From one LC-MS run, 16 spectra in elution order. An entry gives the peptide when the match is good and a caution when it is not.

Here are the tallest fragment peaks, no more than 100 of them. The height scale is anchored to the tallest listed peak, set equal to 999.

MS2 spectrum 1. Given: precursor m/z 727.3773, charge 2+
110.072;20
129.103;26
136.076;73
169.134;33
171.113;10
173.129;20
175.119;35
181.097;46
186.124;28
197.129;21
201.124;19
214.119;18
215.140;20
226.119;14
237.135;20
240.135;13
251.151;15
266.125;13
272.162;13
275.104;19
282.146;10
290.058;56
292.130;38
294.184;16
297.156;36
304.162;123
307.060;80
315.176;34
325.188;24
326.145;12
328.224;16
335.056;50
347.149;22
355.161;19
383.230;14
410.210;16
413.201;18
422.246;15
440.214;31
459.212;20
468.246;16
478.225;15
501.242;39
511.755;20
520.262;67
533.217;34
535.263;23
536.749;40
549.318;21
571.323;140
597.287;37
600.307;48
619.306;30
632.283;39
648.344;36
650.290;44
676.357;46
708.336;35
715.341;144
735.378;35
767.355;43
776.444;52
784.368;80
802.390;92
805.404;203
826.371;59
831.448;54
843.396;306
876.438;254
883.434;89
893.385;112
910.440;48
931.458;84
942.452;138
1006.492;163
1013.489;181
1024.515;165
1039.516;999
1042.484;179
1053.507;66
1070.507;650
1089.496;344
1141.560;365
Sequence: TPIAGHASVSLDER isolated at M+1 - 99%
Fragment matches:
y10+: 1070.507
y11+: 1141.560
y8+: 876.438
y7+: 805.404
y9+: 1013.489
y2+: 304.162
y10-NH3+: 1053.507
y13++: 676.357
b2-H2O+: 181.097
b7+: 648.344
y1+: 175.119
b8+: 735.378
y5+: 619.306
H immonium: 110.072
b3-H2O+: 294.184
b5-H2O+: 422.246
b4+: 383.230
int AGH: 266.125
a2+: 171.113

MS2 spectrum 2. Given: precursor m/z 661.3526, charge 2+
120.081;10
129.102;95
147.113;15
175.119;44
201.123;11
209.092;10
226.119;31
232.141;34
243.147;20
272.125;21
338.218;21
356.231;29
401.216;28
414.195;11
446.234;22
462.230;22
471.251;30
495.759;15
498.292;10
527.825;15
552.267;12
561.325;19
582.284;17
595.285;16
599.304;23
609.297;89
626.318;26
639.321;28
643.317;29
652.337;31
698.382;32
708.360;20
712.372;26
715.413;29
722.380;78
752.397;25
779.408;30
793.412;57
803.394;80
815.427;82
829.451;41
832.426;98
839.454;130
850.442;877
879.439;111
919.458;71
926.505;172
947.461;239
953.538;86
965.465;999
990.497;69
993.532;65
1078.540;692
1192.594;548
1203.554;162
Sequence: KNLN(+0.98)GAIFSAER isolated at M+1 - 90%
Fragment matches:
y9+: 965.465
y8+: 850.442
y10+: 1078.540
y11+: 1192.594
y9-H2O+: 947.461
y8-H2O+: 832.426
y5+: 609.297
y6+: 722.380
y7+: 793.412
y1+: 175.119
parent-NH3++: 652.337
b2-NH3+: 226.119
b4+: 471.251
b3+: 356.231
b6+: 599.304
y4+: 462.230
b3-H2O+: 338.218
b2+: 243.147
b6-NH3+: 582.284
F immonium: 120.081

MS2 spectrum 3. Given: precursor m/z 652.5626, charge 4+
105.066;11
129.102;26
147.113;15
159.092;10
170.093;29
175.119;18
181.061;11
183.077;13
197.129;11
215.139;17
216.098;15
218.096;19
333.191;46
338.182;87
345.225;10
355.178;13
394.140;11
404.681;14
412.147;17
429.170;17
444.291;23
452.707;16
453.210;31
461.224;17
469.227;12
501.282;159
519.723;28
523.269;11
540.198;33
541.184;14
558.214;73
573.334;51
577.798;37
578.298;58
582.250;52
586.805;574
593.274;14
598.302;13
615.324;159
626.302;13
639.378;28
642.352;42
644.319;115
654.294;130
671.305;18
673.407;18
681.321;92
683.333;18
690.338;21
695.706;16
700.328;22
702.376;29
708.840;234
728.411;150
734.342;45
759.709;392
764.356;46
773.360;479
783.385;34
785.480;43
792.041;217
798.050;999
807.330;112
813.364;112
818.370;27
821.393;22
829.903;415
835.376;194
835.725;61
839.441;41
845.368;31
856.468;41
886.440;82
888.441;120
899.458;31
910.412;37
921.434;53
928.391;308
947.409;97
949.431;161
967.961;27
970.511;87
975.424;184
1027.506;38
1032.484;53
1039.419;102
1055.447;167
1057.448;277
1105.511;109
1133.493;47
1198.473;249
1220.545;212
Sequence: SQN(+0.98)GREYLLEEDQRGEEEVVAR - 55% or SQNGREYLLEEDQRGEEEVVAR isolated at M+1 - 35%
The 1 Da shift has two readings: isotope or deamidation.
Fragment matches, taking the likeliest candidate:
y20+++: 798.050
y10++: 586.805
y13++: 773.360
y14++: 829.903
y19+++: 759.709
y12++: 708.840
b8+: 949.431
y8+: 888.441
y11++: 644.319
y15++: 886.440
y10-NH3++: 578.298
y17++: 1032.484
y5+: 573.334
y13-H2O++: 764.356
y9-NH3+: 1027.506
y10-H2O++: 577.798
y6+: 702.376
y4+: 444.291
y12-NH3++: 700.328
y14-NH3++: 821.393
y1+: 175.119
b2+: 216.098
y3+: 345.225

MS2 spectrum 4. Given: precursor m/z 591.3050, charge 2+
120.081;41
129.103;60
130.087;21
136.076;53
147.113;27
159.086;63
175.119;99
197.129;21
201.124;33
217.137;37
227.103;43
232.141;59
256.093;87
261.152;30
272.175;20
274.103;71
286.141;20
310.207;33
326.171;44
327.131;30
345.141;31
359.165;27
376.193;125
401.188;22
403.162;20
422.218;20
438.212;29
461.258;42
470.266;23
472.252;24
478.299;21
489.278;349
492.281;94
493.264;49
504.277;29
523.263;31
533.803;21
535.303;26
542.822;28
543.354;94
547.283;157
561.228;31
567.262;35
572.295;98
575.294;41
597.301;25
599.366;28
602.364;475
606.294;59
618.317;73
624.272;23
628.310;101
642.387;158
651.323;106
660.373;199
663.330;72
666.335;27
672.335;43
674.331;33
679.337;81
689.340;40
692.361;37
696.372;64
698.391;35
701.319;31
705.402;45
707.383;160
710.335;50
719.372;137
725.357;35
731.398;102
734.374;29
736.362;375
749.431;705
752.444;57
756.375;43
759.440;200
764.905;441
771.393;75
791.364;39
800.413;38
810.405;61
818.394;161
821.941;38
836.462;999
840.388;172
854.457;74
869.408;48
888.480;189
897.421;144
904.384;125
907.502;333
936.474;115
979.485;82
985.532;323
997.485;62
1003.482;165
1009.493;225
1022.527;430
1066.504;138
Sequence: GTDASFILSNR isolated at M+1 - 99%
Fragment matches:
y7+: 836.462
y6+: 749.431
y5+: 602.364
y9+: 1022.527
y4+: 489.278
y8+: 907.502
y3+: 376.193
y1+: 175.119
b3-H2O+: 256.093
b3+: 274.103
F immonium: 120.081
b6-H2O+: 561.228
b4+: 345.141
b4-H2O+: 327.131
y3-NH3+: 359.165
y4-NH3+: 472.252

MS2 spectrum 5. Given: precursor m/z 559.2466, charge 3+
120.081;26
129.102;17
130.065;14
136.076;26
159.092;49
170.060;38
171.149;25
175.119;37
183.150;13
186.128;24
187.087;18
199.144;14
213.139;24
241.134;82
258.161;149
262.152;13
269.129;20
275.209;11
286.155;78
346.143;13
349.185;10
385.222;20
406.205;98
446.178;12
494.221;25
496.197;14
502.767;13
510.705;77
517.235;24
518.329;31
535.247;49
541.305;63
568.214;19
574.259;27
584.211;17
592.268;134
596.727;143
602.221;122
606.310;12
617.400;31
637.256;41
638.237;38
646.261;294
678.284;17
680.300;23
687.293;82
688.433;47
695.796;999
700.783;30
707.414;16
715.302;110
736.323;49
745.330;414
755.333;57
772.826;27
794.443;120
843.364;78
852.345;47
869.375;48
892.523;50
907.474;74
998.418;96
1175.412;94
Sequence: WVVVGDENYGEGSSR with a sodium ion in place of a proton (+21.982 Da); the site is not settled - 90%
Fragment matches:
y13++: 695.796
y14++: 745.330
y12++: 646.261
a2+: 258.161
y11++: 596.727
y6+: 592.268
y4+: 406.205
y9+: 998.418
y11-NH3+: 1175.412
b2+: 286.155
y7+: 755.333
W immonium: 159.092
y14-H2O++: 736.323
y5+: 535.247
y8+: 869.375
y8-NH3+: 852.345
y12-H2O++: 637.256
y1+: 175.119
y6-H2O+: 574.259
Y immonium: 136.076
int VV-CO: 171.149
y5-H2O+: 517.235
b3+: 385.222
y10++: 568.214
int VV: 199.144
y2+: 262.152
y3+: 349.185

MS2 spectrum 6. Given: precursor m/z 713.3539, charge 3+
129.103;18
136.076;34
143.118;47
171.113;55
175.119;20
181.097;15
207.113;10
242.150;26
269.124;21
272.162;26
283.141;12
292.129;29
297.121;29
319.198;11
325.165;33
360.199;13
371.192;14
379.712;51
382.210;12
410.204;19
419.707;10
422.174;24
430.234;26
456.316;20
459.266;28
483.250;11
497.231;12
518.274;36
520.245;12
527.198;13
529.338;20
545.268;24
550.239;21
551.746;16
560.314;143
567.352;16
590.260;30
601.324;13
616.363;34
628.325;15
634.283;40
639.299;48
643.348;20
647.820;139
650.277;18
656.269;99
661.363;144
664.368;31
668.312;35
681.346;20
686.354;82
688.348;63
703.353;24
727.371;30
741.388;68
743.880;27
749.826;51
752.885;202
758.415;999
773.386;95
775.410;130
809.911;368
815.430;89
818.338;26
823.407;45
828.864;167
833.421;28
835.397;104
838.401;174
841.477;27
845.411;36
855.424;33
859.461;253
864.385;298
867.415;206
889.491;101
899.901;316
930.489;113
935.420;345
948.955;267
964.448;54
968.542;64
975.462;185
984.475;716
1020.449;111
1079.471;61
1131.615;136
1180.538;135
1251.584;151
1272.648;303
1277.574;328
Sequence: unidentified

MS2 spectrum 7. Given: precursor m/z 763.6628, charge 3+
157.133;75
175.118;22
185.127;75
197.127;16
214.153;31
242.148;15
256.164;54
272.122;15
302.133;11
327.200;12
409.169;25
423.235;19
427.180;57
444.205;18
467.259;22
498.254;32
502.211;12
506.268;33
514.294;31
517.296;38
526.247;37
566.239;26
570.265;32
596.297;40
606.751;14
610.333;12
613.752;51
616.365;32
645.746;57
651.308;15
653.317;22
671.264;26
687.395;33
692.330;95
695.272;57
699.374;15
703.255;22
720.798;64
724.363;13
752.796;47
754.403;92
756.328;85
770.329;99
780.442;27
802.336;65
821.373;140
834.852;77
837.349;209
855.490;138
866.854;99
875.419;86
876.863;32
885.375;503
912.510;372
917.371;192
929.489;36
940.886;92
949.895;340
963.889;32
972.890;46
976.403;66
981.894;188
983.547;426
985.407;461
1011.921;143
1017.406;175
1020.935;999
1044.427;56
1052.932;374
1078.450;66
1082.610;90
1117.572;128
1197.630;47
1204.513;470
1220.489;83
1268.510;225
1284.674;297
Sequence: ALAAETEVVDGPNDEGEM(+15.99)FTR plus a sodium ion in place of a proton (+21.982 Da), site not determined - 90%
Fragment matches:
y19-CH4SO++: 1020.935
y7+: 885.375
y11-CH4SO+: 1204.513
y19++: 1052.932
y17-CH4SO++: 949.895
y11+: 1268.510
y16++: 917.371
y17++: 981.894
y18++: 1017.406
y7-CH4SO+: 821.373
y15++: 866.854
y14-CH4SO++: 770.329
y6-CH4SO+: 692.330
y6+: 756.328
y15-CH4SO++: 834.852
a2+: 157.133
b2+: 185.127
y14++: 802.336
y13-CH4SO++: 720.798
y19-NH3++: 1044.427
b3+: 256.164
y13++: 752.796
y17-H2O++: 972.890
y4-CH4SO+: 506.268
y4+: 570.265
y12-CH4SO++: 671.264
y12++: 703.255
y1+: 175.118
y3+: 423.235
int AAE: 272.122
b4+: 327.200
int AET: 302.133

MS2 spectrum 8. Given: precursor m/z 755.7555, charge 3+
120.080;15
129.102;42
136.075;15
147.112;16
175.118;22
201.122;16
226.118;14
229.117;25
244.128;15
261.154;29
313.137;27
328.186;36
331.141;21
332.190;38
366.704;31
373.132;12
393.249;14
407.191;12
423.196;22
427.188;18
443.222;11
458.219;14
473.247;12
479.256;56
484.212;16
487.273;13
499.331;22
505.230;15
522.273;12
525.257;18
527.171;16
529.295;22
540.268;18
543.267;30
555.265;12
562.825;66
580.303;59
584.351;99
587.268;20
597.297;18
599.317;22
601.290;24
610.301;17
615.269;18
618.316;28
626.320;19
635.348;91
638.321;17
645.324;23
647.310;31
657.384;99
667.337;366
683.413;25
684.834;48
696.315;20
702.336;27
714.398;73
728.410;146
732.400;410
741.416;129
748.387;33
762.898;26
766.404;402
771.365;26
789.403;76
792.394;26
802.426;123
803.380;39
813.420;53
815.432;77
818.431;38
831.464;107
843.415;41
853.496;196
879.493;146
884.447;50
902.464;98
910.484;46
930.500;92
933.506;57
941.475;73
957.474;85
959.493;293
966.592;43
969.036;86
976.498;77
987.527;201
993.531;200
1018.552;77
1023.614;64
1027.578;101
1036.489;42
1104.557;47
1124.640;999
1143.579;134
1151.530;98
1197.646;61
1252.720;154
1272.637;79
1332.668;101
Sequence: LDVAGGEELKKPPVVPPLYSR isolated at M+1 - 99%
Fragment matches:
y10+: 1124.640
y6+: 732.400
b19-NH3++: 993.531
y11+: 1252.720
y7+: 831.464
y9+: 1027.578
y5+: 635.348
y18++: 969.036
y6-H2O+: 714.398
y10++: 562.825
y17++: 933.506
b9+: 884.447
b3+: 328.186
y6++: 366.704
y5-NH3+: 618.316
b2+: 229.117
y1+: 175.118
a2+: 201.122
Y immonium: 136.075
int PPVV: 393.249
int GGEE: 373.132

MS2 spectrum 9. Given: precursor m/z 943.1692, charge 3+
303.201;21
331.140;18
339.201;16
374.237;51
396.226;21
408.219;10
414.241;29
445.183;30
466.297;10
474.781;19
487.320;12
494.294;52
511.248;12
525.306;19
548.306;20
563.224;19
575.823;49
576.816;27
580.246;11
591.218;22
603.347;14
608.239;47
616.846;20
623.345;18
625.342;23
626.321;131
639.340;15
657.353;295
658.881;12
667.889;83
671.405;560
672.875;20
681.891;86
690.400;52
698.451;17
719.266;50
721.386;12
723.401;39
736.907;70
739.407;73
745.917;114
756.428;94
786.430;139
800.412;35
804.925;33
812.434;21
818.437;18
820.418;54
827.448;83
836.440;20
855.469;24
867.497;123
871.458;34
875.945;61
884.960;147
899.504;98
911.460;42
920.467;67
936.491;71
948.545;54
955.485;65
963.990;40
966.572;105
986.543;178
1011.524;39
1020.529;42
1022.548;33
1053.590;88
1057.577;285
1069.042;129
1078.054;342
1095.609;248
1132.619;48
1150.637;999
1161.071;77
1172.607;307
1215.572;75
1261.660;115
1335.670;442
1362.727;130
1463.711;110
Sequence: EKRPDIKVEGPLQYDASIDPSIAGVK isolated at M+2 - 99%
Fragment matches:
y7+: 671.405
y13+: 1335.670
b19++: 1078.054
y12+: 1172.607
y11+: 1057.577
b9+: 1095.609
y10+: 986.543
b15++: 884.960
y8+: 786.430
b5+: 626.321
b19-H2O++: 1069.042
b7+: 867.497
b13++: 745.917
y14+: 1463.711
b8+: 966.572
y9+: 899.504
b12++: 681.891
b14++: 827.448
b21-H2O++: 1161.071
b6+: 739.407
parent-H2O+++: 936.491
b13-H2O++: 736.907
b16++: 920.467
b17-NH3++: 955.485
b15-H2O++: 875.945
b8-H2O+: 948.545
y4+: 374.237
b18++: 1020.529
b16-H2O++: 911.460
b17++: 963.990
b18-H2O++: 1011.524
b3+: 414.241
b10++: 576.816
b11++: 625.342
b3-H2O+: 396.226
y3+: 303.201
b9++: 548.306
b12-H2O++: 672.875
b8-H2O++: 474.781
b14-H2O++: 818.437
int PLQ: 339.201
y5+: 487.320
b6-H2O+: 721.386

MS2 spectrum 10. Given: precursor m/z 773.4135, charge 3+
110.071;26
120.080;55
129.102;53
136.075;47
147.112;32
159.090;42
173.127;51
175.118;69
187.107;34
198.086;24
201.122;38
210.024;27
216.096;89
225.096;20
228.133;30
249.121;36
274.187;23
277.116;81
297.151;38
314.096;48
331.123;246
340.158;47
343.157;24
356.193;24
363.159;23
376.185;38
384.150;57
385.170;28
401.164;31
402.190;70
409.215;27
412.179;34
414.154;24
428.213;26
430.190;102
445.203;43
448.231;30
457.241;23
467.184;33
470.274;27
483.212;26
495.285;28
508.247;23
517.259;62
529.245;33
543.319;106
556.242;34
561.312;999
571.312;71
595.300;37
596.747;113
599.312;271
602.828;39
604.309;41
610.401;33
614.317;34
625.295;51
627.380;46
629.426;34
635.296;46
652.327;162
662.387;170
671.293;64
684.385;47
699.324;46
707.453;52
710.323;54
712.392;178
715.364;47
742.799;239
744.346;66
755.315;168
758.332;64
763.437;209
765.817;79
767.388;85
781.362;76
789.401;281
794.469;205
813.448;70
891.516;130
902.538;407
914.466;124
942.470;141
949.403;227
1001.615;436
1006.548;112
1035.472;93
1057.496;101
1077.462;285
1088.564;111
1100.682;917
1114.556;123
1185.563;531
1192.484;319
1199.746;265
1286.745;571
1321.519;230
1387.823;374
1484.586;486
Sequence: SQDVVAGDGTTSVVVIC(+57.02)GALLKK isolated at M+1 - 90%
Fragment matches:
y10+: 1100.682
y9+: 1001.615
y8+: 902.538
y13+: 1387.823
y11+: 1199.746
b3+: 331.123
b8-NH3+: 755.315
b4+: 430.190
b2+: 216.096
y1-H2O+: 129.102
b3-NH3+: 314.096
b4-H2O+: 412.179
y6+: 629.426
y1+: 147.112
int VAG: 228.133
int QDV: 343.157
b2-H2O+: 198.086

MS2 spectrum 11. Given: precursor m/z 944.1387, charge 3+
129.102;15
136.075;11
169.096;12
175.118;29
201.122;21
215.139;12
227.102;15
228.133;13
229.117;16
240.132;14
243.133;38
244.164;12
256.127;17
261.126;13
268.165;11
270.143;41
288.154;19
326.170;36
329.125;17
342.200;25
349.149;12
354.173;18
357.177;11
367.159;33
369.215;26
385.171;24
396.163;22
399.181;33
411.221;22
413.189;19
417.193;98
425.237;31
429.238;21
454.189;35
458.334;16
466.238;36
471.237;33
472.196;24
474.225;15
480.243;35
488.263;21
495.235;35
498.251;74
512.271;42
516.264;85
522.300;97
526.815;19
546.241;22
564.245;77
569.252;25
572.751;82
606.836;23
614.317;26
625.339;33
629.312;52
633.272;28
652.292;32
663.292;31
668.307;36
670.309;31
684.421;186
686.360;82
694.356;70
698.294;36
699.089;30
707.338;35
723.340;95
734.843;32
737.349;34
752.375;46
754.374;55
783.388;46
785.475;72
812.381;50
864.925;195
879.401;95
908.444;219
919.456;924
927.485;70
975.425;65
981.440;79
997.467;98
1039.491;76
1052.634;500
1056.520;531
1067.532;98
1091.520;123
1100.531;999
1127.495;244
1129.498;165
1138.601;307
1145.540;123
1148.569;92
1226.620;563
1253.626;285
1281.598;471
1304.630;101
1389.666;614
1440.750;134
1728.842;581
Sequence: SSIEVLPGTESPEIYGLHPNADVTFR isolated at M+2 - 90%
Fragment matches:
b11+: 1100.531
y8+: 919.456
y12+: 1389.666
y15+: 1728.842
y11+: 1226.620
y9+: 1056.520
y16++: 908.444
y15++: 864.925
y20-H2O++: 1091.520
b22-NH3++: 1145.540
b4+: 417.193
y4+: 522.300
y21-NH3++: 1148.569
b5+: 516.264
y9-NH3+: 1039.491
b5-H2O+: 498.251
b3-H2O+: 270.143
int IE: 243.133
b4-H2O+: 399.181
y1+: 175.118
int IEV: 342.200
int PGTESP: 569.252
int PGTE: 385.171
int SI: 201.122
b3+: 288.154
int PGT: 256.127
int EV: 229.117
int PE: 227.102
int IE-CO: 215.139
int LPG: 268.165
Y immonium: 136.075

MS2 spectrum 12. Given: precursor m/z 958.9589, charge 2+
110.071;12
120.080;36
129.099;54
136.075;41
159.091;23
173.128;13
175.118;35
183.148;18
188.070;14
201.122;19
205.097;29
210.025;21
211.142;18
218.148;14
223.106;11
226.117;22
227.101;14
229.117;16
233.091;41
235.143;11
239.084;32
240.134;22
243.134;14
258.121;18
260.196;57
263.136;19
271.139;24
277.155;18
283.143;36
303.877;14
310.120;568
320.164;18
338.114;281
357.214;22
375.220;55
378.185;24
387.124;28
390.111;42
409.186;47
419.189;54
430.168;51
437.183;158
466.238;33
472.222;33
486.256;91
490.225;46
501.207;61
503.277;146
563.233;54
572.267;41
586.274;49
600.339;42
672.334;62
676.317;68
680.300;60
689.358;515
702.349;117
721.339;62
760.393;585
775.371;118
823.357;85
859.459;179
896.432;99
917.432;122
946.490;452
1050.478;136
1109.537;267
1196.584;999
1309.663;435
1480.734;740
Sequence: C(+71.04)YVGNLSYSVAWQDLK - 70%
Fragment matches:
y10+: 1196.584
y13+: 1480.734
y6+: 760.393
a2+: 310.120
y5+: 689.358
y8+: 946.490
y11+: 1309.663
b2+: 338.114
y7+: 859.459
b3+: 437.183
y4+: 503.277
y4-NH3+: 486.256
y5-NH3+: 672.334
int AWQD: 501.207
y2+: 260.196
y3+: 375.220
int WQD: 430.168
a3+: 409.186
Y immonium: 136.075
int VGN: 271.139
W immonium: 159.091
y3-H2O+: 357.214
int LS: 201.122
int YV: 263.136
int AW: 258.121
int DL: 229.117
int LS-CO: 173.128
int YV-CO: 235.143

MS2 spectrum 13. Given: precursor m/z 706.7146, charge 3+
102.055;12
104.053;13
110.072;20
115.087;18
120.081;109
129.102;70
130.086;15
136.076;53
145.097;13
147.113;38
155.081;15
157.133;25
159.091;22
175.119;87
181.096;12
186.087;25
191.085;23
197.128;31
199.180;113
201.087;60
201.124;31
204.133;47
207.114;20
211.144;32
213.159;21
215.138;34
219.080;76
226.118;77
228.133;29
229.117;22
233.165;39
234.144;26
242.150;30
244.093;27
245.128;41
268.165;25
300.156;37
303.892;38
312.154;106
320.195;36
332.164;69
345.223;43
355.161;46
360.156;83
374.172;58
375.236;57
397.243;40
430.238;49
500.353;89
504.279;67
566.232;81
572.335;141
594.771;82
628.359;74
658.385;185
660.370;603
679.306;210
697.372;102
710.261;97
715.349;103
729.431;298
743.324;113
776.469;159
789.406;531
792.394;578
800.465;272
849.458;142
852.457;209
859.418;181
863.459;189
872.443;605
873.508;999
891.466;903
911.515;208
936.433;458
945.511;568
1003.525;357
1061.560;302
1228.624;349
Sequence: N(+0.98)GAGAGHLLVPQEPFELLVR - 80%
Fragment matches:
y7+: 873.508
b10+: 891.466
b9+: 792.394
b8+: 679.306
y6+: 776.469
F immonium: 120.081
y4+: 500.353
y1+: 175.119
b7+: 566.232
int EPF: 374.172
int PQE: 355.161
b3+: 244.093
int GAG: 186.087
H immonium: 110.072
E immonium: 102.055

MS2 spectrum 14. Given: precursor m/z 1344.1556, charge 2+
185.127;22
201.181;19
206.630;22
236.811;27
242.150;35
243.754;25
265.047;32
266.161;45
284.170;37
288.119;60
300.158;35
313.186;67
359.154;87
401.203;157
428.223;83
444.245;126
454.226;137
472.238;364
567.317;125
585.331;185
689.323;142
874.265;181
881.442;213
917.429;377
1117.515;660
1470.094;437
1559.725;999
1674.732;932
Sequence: ALTDAIQWLDSNQLAEVEEFEHK isolated at M+1 - 90%
Fragment matches:
y13+: 1559.725
y14+: 1674.732
y9+: 1117.515
y7+: 917.429
b5+: 472.238
b8-H2O+: 881.442
b4+: 401.203
y5+: 689.323
b5-H2O+: 454.226
a5+: 444.245
b6-H2O+: 567.317
int IQW: 428.223
int AIQ: 313.186
int TDA: 288.119
y2-H2O+: 266.161
y2+: 284.170
int IQ: 242.150
b2+: 185.127

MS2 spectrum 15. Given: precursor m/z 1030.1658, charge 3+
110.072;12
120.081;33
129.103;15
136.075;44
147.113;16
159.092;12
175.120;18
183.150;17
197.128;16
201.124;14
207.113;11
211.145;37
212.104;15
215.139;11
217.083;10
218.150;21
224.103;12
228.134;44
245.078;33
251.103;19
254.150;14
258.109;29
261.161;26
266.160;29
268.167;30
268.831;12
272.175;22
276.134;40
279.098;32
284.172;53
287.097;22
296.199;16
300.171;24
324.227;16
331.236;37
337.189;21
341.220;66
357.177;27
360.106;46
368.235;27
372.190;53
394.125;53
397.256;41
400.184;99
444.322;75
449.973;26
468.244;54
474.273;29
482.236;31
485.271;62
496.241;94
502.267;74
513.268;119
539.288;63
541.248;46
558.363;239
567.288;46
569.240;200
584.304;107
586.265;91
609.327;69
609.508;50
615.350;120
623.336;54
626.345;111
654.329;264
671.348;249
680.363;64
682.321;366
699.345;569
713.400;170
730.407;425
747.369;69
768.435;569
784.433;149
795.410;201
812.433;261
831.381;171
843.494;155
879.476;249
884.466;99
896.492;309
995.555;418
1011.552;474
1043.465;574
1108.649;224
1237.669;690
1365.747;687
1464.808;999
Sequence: YDDEDEQNPGSLFIVQELVQGSNLLHK isolated at M+1 - 75% or YDDEDEQN(+0.98)PGSLFIVQELVQGSNLLHK - 10%
The 1 Da shift has two readings: isotope or deamidation.
Fragment matches, taking the likeliest candidate:
y13+: 1464.808
y12+: 1365.747
y7+: 768.435
y9+: 995.555
y8+: 896.492
y8-NH3+: 879.476
y10+: 1108.649
int PGSLFI: 615.350
int PGSLF: 502.267
int IVQ: 341.220
b3+: 394.125
y2+: 284.172
int VQGS: 372.190
int DDE: 360.106
Y immonium: 136.075
y3+: 397.256
F immonium: 120.081
b2+: 279.098
y2-H2O+: 266.160
int VQE: 357.177
a2+: 251.103
y1+: 147.113
y1-H2O+: 129.103
H immonium: 110.072

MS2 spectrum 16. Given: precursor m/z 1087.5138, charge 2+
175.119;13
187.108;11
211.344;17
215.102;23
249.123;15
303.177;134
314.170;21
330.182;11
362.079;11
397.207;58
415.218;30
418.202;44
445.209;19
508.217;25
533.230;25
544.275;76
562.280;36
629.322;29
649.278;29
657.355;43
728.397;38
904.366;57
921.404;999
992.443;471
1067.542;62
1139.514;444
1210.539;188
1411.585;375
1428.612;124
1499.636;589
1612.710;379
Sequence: DVVTFLAW(+31.99)AFAPYQDDQR - 90%
Fragment matches:
y7+: 921.404
y12+: 1499.636
y8+: 992.443
y9+: 1139.514
y11-NH3+: 1411.585
y10+: 1210.539
y2+: 303.177
y11+: 1428.612
b5-H2O+: 544.275
b4-H2O+: 397.207
y7-NH3+: 904.366
y3+: 418.202
b6-H2O+: 657.355
b7-H2O+: 728.397
b5+: 562.280
b4+: 415.218
int AW(+31.99)AF: 508.217
y4+: 533.230
b2+: 215.102
b3+: 314.170
int TF: 249.123
y1+: 175.119
a2+: 187.108

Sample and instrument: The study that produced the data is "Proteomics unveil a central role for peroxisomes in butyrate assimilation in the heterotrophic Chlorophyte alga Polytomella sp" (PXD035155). Sample origin: Polytomella sp. SAG 198.80. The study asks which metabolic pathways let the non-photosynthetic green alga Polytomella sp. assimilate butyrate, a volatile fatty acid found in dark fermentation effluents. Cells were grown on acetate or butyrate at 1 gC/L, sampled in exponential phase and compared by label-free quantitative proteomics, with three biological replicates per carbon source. Proteins were digested with trypsin. Mass spectrometer used: Q Exactive HF.